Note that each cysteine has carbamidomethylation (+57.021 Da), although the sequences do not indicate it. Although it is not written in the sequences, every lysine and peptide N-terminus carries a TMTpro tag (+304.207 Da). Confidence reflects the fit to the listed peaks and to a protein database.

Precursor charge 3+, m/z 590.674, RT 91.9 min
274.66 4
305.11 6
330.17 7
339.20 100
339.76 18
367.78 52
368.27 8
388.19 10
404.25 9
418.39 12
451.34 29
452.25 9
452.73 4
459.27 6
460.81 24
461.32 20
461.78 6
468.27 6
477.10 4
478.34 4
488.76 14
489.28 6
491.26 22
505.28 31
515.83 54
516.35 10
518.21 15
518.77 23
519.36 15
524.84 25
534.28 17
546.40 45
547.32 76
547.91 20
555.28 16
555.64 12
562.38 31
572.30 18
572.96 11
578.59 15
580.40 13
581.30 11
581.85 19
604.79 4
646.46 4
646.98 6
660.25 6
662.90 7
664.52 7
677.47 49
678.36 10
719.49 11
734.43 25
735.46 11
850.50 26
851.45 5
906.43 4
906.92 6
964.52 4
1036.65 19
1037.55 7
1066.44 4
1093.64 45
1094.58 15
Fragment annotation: 339.20: y3²⁺, 367.78: y4²⁺, 451.34: y1, 460.81: y5²⁺, 518.21: y6²⁺, 547.32: b7²⁺, 562.38: y2-H2O, 580.40: y2, 646.46: b3-H2O, 664.52: b3, 677.47: y3, 678.36: y3 isotope, 734.43: y4, 850.50: b5, 851.45: b5 isotope, 1036.65: b6, 1037.55: b6 isotope, 1093.64: b7, 1094.58: b7 isotope
Assignment: FLVADWGPEK 0.99
Modifications: only the fixed ones
Share of listed intensity explained: 49%
Cleavages seen: 7 of 9
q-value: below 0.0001
Taxon: Streptomyces formicae
Measured neutral mass: 1769.000 Da
Order taken from the database: F1-V3

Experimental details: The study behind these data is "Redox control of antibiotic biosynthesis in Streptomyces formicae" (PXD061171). Source organism: Streptomyces formicae. Biomass from SFM agar (5 days, cellophane) lysed in SDS, chloroform/methanol precipitation, trypsin digestion in SDC, TMT16plex labelling, pooled, high-pH reversed-phase fractionation, LC-MS/MS on Orbitrap Eclipse. The sample: material: whole-cell biomass; medium: SFM agar; time: 5 days growth. The digesting enzyme was trypsin. Peptides were fragmented with CID and the spectra were recorded on Orbitrap Eclipse. Fragment m/z values are accurate only to about 0.5.